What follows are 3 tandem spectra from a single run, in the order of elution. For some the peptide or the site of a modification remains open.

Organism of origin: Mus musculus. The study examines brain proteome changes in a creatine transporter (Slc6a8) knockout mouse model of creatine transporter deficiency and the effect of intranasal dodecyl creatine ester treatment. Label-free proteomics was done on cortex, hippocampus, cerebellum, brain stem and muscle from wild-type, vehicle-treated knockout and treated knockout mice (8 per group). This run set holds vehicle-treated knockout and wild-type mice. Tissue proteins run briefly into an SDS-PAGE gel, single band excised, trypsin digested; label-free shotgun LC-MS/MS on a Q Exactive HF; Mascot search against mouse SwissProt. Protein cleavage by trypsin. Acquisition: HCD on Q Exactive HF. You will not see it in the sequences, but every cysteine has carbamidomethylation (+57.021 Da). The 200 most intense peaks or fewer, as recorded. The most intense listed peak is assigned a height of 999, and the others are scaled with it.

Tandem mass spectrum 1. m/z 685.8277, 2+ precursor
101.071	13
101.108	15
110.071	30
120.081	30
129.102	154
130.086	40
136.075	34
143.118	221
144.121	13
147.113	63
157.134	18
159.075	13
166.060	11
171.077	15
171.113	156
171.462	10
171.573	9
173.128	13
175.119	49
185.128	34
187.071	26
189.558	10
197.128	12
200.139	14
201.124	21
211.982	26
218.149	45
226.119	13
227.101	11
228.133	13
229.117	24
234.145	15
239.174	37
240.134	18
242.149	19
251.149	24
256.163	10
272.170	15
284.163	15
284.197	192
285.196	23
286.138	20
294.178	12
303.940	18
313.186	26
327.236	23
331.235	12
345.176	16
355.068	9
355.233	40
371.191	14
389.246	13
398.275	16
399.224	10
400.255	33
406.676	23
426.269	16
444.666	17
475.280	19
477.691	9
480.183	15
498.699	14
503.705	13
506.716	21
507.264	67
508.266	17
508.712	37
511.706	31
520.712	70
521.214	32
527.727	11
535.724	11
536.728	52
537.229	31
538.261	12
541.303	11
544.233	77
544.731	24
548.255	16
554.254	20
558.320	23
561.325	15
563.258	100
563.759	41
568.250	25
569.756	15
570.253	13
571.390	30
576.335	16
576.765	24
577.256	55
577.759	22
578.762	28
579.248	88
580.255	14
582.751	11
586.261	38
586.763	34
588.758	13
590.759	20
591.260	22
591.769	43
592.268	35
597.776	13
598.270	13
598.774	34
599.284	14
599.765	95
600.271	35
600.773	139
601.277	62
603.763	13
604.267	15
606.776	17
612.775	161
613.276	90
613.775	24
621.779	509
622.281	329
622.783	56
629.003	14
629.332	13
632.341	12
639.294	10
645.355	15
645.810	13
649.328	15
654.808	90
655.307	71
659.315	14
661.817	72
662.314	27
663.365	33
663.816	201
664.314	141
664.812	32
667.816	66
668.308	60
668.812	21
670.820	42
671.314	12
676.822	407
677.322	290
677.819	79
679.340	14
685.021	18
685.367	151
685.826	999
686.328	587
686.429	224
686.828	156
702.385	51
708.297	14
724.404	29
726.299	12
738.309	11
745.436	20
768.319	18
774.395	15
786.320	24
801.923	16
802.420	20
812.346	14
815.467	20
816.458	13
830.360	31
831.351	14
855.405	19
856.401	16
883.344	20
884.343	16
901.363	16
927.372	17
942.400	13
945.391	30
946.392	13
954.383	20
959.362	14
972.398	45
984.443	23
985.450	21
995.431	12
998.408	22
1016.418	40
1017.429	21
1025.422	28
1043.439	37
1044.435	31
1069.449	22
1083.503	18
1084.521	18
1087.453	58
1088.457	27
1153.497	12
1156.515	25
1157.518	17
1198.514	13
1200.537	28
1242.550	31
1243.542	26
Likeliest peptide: GILAADESTGSIAK with a calcium ion in place of two protons (+37.947 Da) (unlocalised), good, 90%
Fragment matches:
ion	m/z
y1	147.11
y2	218.15
y3	331.24
y5	475.28
y6	576.34
y7	663.37
y8	830.36
y9	945.39
y10	1016.42
y10^2	508.71
y11	1087.45
y11^2	544.23
y12	1200.54
y12^2	600.77
b2	171.11
b3	284.20
b4	355.23
b5	426.27
b6	541.30
b12	1153.50
y1-H2O	129.10
y1-NH3	130.09
y2-H2O	200.14
y2-NH3	201.12
y4-H2O	400.26
y6-H2O	558.32
y7-H2O	645.36
y8-H2O	812.35
y8-H2O^2	406.68
y9-H2O	927.37
y10-H2O	998.41
y11-H2O	1069.45
y11-NH3^2	535.72
y12-H2O^2	591.77
a2	143.12
a4	327.24
a5	398.28
precursor-H2O^2	676.82
precursor^2	685.83
internal LAA	256.16
internal LAAD	371.19
immonium K	101.11
a2 iso1	144.12
y11^2 iso1	544.73
y12-H2O^2 iso1	592.27
y12^2 iso1	601.28
precursor-H2O^2 iso1	677.32
precursor-H2O^2 iso2	677.82
precursor^2 iso1	686.33
precursor^2 iso2	686.83
y9 iso1	946.39
y10 iso1	1017.43
y11 iso1	1088.46

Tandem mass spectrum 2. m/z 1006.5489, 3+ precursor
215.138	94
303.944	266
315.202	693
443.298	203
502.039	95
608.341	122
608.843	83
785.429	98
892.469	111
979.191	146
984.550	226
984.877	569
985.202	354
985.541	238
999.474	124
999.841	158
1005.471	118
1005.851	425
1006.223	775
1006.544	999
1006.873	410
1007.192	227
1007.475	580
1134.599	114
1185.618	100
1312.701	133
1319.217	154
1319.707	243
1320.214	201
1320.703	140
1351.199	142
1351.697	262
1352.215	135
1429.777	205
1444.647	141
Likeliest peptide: LTGM[Oxidation]AFRVPTPNVSVVDLTCRLEKPAK at M+2, tentative, 60%
Fragment matches:
ion	m/z
y3	315.20
y4	443.30
y10^2	608.34
y12	1429.78
b2	215.14
b8	892.47
b24^2	1351.20
y11-H2O	1312.70
y10^2 iso1	608.84
b24^2 iso1	1351.70

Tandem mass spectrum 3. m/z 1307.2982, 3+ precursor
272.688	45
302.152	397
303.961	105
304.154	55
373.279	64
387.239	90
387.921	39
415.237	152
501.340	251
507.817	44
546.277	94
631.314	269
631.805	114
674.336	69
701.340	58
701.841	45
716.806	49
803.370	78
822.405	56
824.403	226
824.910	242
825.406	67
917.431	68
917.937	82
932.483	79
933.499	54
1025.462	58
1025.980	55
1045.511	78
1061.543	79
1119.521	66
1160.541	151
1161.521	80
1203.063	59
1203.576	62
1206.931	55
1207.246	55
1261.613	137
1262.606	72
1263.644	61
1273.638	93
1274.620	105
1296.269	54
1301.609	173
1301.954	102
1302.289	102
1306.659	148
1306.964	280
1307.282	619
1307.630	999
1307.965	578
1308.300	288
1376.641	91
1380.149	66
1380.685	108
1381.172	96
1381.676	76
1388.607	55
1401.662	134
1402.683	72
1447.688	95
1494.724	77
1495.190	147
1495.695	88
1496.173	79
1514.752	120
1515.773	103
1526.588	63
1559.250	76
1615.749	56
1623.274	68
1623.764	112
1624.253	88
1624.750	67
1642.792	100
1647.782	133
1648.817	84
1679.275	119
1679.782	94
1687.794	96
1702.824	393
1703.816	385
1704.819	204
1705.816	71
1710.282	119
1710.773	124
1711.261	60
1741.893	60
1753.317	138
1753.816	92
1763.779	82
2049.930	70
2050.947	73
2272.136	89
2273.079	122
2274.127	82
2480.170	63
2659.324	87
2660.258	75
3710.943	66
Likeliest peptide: MVALMQEKNDLQLQVQ[Deamidated]SEADSLADAEERCDQLIK, fair, 70%; MVALMQEKNDLQLQ[Deamidated]VQSEADSLADAEERCDQLIK, speculative, 20%
The site of the modification is ambiguous.
Fragment matches under the best match:
ion	m/z
y3	373.28
y4	501.34
y7	932.48
y8	1061.54
y10	1261.61
y10^2	631.31
y11	1376.64
y12	1447.69
y14	1647.78
y14^2	824.40
y16^2	917.43
y18	2049.93
y18^2	1025.46
y24^2	1380.69
y26^2	1495.19
y27^2	1559.25
y29^2	1687.79
y30^2	1753.32
b3	302.15
b4	415.24
b5	546.28
b6	674.34
b7	803.37
b9	1045.51
b10	1160.54
b11	1273.64
b12	1401.66
b12^2	701.34
b13	1514.75
b14	1642.79
b15	1741.89
b20	2273.08
b30^2	1710.28
y29-NH3^2	1679.28
a4	387.24
precursor-NH3^3	1301.61
precursor^3	1307.28
b12^2 iso1	701.84
y14^2 iso1	824.91
y14^2 iso2	825.41
y16^2 iso1	917.94
y10 iso1	1262.61
precursor-NH3^3 iso1	1301.95
precursor-NH3^3 iso2	1302.29
y26^2 iso1	1495.70
y29-NH3^2 iso1	1679.78
b30^2 iso1	1710.77
b30^2 iso2	1711.26
y30^2 iso1	1753.82
y18 iso1	2050.95